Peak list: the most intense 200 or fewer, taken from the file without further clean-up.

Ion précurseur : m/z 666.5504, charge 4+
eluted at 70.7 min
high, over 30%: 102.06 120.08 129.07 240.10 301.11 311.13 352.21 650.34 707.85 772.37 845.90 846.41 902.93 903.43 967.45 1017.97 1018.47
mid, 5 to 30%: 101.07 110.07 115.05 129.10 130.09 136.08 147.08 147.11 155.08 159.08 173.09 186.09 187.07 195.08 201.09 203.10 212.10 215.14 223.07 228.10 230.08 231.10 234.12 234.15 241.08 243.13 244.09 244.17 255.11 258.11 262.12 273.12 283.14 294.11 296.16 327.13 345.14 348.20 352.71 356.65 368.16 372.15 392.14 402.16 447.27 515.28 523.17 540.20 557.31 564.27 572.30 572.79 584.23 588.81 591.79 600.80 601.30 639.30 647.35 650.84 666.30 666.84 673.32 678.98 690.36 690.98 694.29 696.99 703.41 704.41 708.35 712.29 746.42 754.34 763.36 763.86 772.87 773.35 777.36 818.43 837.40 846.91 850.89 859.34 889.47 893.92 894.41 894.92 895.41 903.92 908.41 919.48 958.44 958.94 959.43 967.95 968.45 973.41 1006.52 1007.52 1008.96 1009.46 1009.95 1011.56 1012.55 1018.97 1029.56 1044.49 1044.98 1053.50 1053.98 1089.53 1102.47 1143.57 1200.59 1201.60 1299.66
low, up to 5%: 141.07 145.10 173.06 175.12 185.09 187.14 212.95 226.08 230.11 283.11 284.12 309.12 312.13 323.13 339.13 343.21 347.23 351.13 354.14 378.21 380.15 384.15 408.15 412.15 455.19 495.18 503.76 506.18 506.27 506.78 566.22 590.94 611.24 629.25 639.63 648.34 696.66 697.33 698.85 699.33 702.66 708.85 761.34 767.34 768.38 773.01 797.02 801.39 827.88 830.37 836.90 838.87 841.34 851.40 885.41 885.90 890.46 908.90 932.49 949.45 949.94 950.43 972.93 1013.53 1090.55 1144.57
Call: EQAGGDATENFEDVGHSTDARELSK 99%
Molecular formula: C108H167N33O46
Matched intensity: 72%
Bond coverage: 18 of 24
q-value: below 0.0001
Organism: Mus musculus
Order not fixed by the main ion series: E1-Q2, A3-D6, A20-E22
Interpreted peaks: [(240.10, "b2-H2O"), (902.93, "y16^2"), (129.07, "internal AG"), (772.37, "y14^2"), (845.90, "y15^2"), (1017.97, "y18^2"), (120.08, "imm(F)"), (967.45, "y17^2"), (903.43, "y16^2 13C"), (311.13, "b3-H2O"), (707.85, "y13^2"), (650.34, "y12^2"), (1018.47, "y18^2 13C"), (352.21, "y6^2"), (846.41, "y15^2 13C"), (301.11, "internal AGGD"), (102.06, "a1"), (600.80, "y11^2"), (967.95, "y17^2 13C"), (772.87, "y14^2 13C"), (703.41, "y6"), (1006.52, "y9"), (258.11, "b2"), (958.94, "y17-H2O^2 13C"), (763.36, "y14-H2O^2"), (708.35, "y13^2 13C"), (1200.59, "y11"), (894.41, "y16-NH3^2"), (958.44, "y17-H2O^2"), (230.08, "internal GGD"), (129.10, "y1-H2O"), (147.11, "y1"), (215.14, "internal EL-CO"), (650.84, "y12^2 13C"), (110.07, "imm(H)"), (540.20, "b6-H2O"), (1053.50, "y19^2"), (368.16, "b4-H2O"), (601.30, "y11^2 13C"), (712.29, "b8-H2O"), (241.08, "b2-NH3"), (1009.46, "y18-NH3^2"), (572.30, "y10^2"), (327.13, "internal TEN-H2O"), (231.10, "internal TE"), (244.09, "internal EN"), (919.48, "y8"), (1018.97, "y18^2 13C2"), (903.92, "y16^2 13C2"), (818.43, "y7"), (203.10, "internal TE-CO"), (894.92, "y16-NH3^2 13C"), (173.09, "internal AT"), (1143.57, "y10"), (893.92, "y16-H2O^2"), (234.12, "internal NF-CO"), (101.07, "imm(Q)"), (234.15, "y2"), (968.45, "y17^2 13C2"), (1201.60, "y11 13C"), (186.09, "internal AGG"), (564.27, "y15^3"), (187.07, "internal DA"), (243.13, "internal EL"), (1009.95, "y18-NH3^2 13C"), (1299.66, "y12"), (846.91, "y15^2 13C2"), (159.08, "internal DA-CO"), (837.40, "y15-NH3^2"), (1102.47, "y20-NH3^2"), (262.12, "internal NF"), (1007.52, "y9 13C"), (678.98, "y18^3"), (345.14, "internal TEN"), (130.09, "y1-NH3"), (115.05, "internal GG"), (1008.96, "y18-H2O^2"), (352.71, "y6^2 13C"), (1044.49, "y19-H2O^2"), (704.41, "y6 13C"), (155.08, "internal AT-H2O"), (392.14, "internal FED"), (591.79, "y11-H2O^2"), (859.34, "b9"), (698.85, "y13-H2O^2"), (836.90, "y15-H2O^2"), (611.24, "b7-H2O"), (629.25, "b7"), (173.06, "internal GD"), (226.08, "internal EN-H2O"), (506.18, "internal NFED"), (1144.57, "y10 13C"), (708.85, "y13^2 13C2"), (230.11, "a2"), (343.21, "y6-H2O^2"), (699.33, "y13-NH3^2"), (347.23, "y3"), (503.76, "y9^2"), (841.34, "b9-H2O"), (145.10, "internal AT-CO"), (702.66, "y19^3")]

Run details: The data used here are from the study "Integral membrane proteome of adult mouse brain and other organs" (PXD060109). The biological source of the sample is Mus musculus. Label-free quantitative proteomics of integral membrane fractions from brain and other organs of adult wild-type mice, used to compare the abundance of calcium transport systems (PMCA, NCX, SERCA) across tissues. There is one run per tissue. The sample: genotype: wild type; material: kidney; extract: integral membrane fraction (carbonate-extracted); time: adult. For digestion, trypsin was used.